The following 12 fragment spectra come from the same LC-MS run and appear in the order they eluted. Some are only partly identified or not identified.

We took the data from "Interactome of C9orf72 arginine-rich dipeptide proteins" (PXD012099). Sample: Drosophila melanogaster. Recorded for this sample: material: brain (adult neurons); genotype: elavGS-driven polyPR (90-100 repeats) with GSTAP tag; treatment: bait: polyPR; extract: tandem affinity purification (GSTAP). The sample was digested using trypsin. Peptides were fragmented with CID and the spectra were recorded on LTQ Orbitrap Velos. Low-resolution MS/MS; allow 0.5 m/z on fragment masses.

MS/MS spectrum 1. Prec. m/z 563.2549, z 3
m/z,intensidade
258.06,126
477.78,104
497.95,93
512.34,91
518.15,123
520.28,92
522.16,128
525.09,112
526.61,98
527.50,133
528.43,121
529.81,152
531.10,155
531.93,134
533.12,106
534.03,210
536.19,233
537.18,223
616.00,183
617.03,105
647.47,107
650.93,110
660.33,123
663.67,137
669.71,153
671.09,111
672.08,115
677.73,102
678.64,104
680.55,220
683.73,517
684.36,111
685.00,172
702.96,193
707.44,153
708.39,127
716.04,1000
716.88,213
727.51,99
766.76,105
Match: AWAESQAKEHAEH(+57.02)H
Posterior probability: 20%
Other candidates: AWAESQAKEH(+57.02)AEHH - 5%; AWAESQAKEHAE(+57.02)HH - 5%; none of these - 70%
Too few site-determining ions to place the modification firmly.
Annotation for the first candidate: 616.00 (y10++), 680.55 (y11++), 716.04 (y12++), 258.06 (b2), 669.71 (b12++), 766.76 (b13++)

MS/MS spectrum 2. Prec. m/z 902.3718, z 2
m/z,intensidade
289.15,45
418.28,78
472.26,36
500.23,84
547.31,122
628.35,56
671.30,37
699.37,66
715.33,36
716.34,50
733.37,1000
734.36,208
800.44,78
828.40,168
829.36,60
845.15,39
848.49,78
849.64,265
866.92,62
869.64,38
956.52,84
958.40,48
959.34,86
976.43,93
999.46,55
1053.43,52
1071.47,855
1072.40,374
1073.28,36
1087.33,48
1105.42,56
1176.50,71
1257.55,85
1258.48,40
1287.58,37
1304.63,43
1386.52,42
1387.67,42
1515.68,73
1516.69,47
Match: (+27.99)-GREEQAEQDGEEEGGR
Posterior probability: 85%
Other candidates: none of these - 15%
Annotation: 289.15 (y3), 418.28 (y4), 547.31 (y5), 733.37 (y7), 848.49 (y8), 976.43 (y9), 1105.42 (y10), 1176.50 (y11), 1304.63 (y12), 500.23 (b4), 628.35 (b5), 699.37 (b6), 828.40 (b7), 956.52 (b8), 1071.47 (b9), 1257.55 (b11), 1386.52 (b12), 1515.68 (b13), 715.33 (y7-H2O), 716.34 (y7-NH3), 958.40 (y9-H2O), 959.34 (y9-NH3), 1287.58 (y12-NH3), 1053.43 (b9-H2O), 472.26 (a4), 671.30 (a6), 800.44 (a7), 734.36 (y7 isotope), 829.36 (b7 isotope), 1072.40 (b9 isotope), 1258.48 (b11 isotope), 1387.67 (b12 isotope), 1516.69 (b13 isotope)

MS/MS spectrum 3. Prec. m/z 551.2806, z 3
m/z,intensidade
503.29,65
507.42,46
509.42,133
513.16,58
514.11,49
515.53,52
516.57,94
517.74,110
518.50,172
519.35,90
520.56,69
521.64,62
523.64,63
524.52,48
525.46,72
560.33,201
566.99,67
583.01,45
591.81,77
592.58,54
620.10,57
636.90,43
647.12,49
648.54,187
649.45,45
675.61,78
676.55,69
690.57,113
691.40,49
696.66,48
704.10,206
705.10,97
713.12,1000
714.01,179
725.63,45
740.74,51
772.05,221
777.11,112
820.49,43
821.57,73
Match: VKELSFQSEE(+57.02)DRK
Posterior probability: 25%
Other candidates: VKELSFQSEED(+57.02)RK - 25%; VKELSFQSE(+57.02)EDRK - 25%; none of these - 25%
Too few site-determining ions to place the modification firmly.
Annotation for the first candidate: 820.49 (y6), 648.54 (y10++), 713.12 (y11++), 777.11 (y12++), 518.50 (y12+++)

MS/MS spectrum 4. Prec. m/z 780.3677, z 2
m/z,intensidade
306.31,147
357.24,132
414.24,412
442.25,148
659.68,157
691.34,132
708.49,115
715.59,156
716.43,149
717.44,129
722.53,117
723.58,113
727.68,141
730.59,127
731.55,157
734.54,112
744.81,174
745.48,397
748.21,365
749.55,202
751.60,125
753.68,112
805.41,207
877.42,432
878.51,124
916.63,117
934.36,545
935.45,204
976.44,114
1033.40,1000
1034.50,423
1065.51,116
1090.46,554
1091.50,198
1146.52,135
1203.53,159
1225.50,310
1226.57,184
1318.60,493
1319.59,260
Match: LQDIGVENTED(+57.02)NR
Posterior probability: 30%
Other candidates: LQDIGVENTE(+57.02)DNR - 30%; LQDIGVE(+57.02)NTEDNR - 5%; none of these - 35%
Too few site-determining ions to place the modification firmly.
Annotation for the first candidate: 691.34 (y5), 805.41 (y6), 934.36 (y7), 1033.40 (y8), 1090.46 (y9), 1203.53 (y10), 1318.60 (y11), 659.68 (y11++), 357.24 (b3), 442.25 (a4), 935.45 (y7 isotope), 1034.50 (y8 isotope), 1091.50 (y9 isotope), 1319.59 (y11 isotope)

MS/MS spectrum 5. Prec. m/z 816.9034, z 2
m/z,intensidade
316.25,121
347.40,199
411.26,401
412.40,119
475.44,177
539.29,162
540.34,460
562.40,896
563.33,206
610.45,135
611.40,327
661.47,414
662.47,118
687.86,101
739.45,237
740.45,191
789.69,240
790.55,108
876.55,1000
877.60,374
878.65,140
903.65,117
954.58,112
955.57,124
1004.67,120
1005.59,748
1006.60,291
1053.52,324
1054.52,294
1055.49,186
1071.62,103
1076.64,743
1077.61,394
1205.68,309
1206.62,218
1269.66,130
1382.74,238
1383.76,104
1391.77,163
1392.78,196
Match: QLE(+57.02)EAESQVSQLSK
Posterior probability: 70%
Other candidates: none of these - 30%
Annotation: 347.40 (y3), 475.44 (y4), 562.40 (y5), 661.47 (y6), 789.69 (y7), 876.55 (y8), 1005.59 (y9), 1076.64 (y10), 1205.68 (y11), 1391.77 (y12), 1071.62 (b9), 411.26 (b3-NH3), 539.29 (b4-H2O), 540.34 (b4-NH3), 610.45 (b5-H2O), 611.40 (b5-NH3), 739.45 (b6-H2O), 954.58 (b8-H2O), 955.57 (b8-NH3), 1053.52 (b9-H2O), 1269.66 (b11-NH3), 1382.74 (b12-NH3), 412.40 (b3-NH3 isotope), 563.33 (y5 isotope), 662.47 (y6 isotope), 790.55 (y7 isotope), 877.60 (y8 isotope), 1006.60 (y9 isotope), 1077.61 (y10 isotope), 1206.62 (y11 isotope), 1383.76 (b12-NH3 isotope)

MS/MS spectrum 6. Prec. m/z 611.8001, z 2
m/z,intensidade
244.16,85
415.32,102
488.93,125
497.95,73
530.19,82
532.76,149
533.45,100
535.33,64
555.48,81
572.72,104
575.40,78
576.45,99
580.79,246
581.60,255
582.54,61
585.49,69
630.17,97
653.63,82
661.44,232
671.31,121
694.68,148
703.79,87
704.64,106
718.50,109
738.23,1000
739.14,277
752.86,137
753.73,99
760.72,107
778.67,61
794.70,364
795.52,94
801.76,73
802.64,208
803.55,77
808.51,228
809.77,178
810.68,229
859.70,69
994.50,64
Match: LDE(+57.02)FGEQLSK
Posterior probability: 35%
Other candidates: none of these - 65%
Annotation: 661.44 (y6), 808.51 (y7), 994.50 (y8), 497.95 (y8++), 555.48 (y9++), 415.32 (b3)

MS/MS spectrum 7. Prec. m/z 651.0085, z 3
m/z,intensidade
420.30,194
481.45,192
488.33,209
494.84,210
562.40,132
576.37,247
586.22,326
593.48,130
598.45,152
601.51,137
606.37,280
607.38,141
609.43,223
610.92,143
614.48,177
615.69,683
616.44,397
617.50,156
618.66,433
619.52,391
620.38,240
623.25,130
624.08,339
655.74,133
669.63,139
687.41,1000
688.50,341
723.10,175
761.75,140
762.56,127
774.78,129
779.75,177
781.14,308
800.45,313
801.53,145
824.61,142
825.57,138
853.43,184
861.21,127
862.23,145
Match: (+57.02)-TAKKEEEDYIAQTLVR
Posterior probability: 10%
Other candidates: TAKKEEED(+57.02)YIAQTLVR - 5%; TAKKEEE(+57.02)DYIAQTLVR - 5%; TAKKEE(+57.02)EDYIAQTLVR - 5%; none of these - 75%
Too few site-determining ions to place the modification firmly.
Annotation for the first candidate: 488.33 (y4), 687.41 (y6), 800.45 (y7), 494.84 (b8++), 576.37 (b9++), 688.50 (y6 isotope), 801.53 (y7 isotope)

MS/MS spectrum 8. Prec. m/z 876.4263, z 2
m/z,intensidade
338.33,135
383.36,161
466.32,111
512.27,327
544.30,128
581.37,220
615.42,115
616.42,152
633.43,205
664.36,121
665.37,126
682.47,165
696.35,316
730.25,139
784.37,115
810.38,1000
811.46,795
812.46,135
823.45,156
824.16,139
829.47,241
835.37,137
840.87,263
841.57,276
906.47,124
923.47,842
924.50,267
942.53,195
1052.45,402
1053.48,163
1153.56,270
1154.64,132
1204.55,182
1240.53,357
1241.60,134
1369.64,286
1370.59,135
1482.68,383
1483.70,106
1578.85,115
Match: (+57.02)-VLIESTELNDDQYR
Posterior probability: 70%
Other candidates: none of these - 30%
Annotation: 338.33 (y2), 466.32 (y3), 696.35 (y5), 810.38 (y6), 923.47 (y7), 1052.45 (y8), 1153.56 (y9), 1240.53 (y10), 1369.64 (y11), 1482.68 (y12), 383.36 (b3), 512.27 (b4), 829.47 (b7), 942.53 (b8), 906.47 (y7-NH3), 1578.85 (y13-NH3), 682.47 (b6-H2O), 581.37 (b5-H2O or y4), 1053.48 (y8 isotope), 1241.60 (y10 isotope), 1370.59 (y11 isotope), 1483.70 (y12 isotope)

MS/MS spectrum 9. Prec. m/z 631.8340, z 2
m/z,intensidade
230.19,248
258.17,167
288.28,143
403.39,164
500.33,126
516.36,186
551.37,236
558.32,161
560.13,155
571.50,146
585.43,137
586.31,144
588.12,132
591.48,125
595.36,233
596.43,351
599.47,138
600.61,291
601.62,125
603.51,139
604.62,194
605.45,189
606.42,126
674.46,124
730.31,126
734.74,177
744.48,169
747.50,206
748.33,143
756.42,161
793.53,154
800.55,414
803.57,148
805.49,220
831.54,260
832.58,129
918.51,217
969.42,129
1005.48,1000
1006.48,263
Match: (+57.02)-SLSSSDILDLR
Posterior probability: 50%
Other candidates: none of these - 50%
Annotation: 288.28 (y2), 403.39 (y3), 516.36 (y4), 744.48 (y6), 831.54 (y7), 918.51 (y8), 1005.48 (y9), 560.13 (y10++), 258.17 (b2), 747.50 (b7), 230.19 (a2), 832.58 (y7 isotope), 1006.48 (y9 isotope)

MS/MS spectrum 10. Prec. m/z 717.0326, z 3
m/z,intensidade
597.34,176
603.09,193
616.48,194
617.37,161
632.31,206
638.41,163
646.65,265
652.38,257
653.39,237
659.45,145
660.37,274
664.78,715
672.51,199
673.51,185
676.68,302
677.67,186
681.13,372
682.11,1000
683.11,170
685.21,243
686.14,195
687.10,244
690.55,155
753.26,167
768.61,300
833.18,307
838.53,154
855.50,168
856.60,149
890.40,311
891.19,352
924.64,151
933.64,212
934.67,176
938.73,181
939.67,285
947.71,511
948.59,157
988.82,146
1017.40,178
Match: (+27.99)-NLNDEIAHQDELINKLNK
Posterior probability: 30%
Other candidates: none of these - 70%
Annotation: 616.48 (y5), 676.68 (y11++), 768.61 (y13++), 833.18 (y14++), 890.40 (y15++), 947.71 (y16++)

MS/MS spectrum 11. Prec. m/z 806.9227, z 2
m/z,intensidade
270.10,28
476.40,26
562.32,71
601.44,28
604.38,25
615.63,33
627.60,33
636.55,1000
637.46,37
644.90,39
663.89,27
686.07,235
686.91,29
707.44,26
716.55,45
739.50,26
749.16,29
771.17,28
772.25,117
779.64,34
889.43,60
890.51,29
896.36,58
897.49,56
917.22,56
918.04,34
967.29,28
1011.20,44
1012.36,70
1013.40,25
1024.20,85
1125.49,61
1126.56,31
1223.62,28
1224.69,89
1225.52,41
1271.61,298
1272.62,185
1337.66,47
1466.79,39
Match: EIVPGDLVEVSVGD(+57.02)K
Posterior probability: 20%
Other candidates: EIVPGDLVE(+57.02)VSVGDK - 15%; none of these - 65%
Too few site-determining ions to place the modification firmly.
Annotation for the first candidate: 562.32 (y5), 889.43 (y8), 1271.61 (y12), 636.55 (y12++), 686.07 (y13++), 772.25 (y7-H2O), 890.51 (y8 isotope), 1272.62 (y12 isotope)

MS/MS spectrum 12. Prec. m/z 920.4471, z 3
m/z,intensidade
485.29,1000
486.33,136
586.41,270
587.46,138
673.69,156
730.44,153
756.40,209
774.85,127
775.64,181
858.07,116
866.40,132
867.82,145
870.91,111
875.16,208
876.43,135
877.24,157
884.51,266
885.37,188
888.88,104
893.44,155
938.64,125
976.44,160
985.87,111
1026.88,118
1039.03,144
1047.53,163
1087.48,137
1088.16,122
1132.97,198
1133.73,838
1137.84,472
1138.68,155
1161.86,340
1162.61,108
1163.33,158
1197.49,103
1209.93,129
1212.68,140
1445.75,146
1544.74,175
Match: M(+15.99)LEDC(+57.02)PDVALDAVVGLC(+57.02)QGLTPVNR with an M+1 precursor
Posterior probability: 90%
Annotation: 485.29 (y4), 586.41 (y5), 756.40 (y7), 884.51 (y8), 877.24 (b7), 976.44 (b8), 673.69 (b12++), 1445.75 (b13), 1544.74 (b14), 858.07 (b16++), 1087.48 (b20++), 1137.84 (b21++), 1047.53 (b9 or y20++), 486.33 (y4 isotope), 587.46 (y5 isotope), 885.37 (y8 isotope)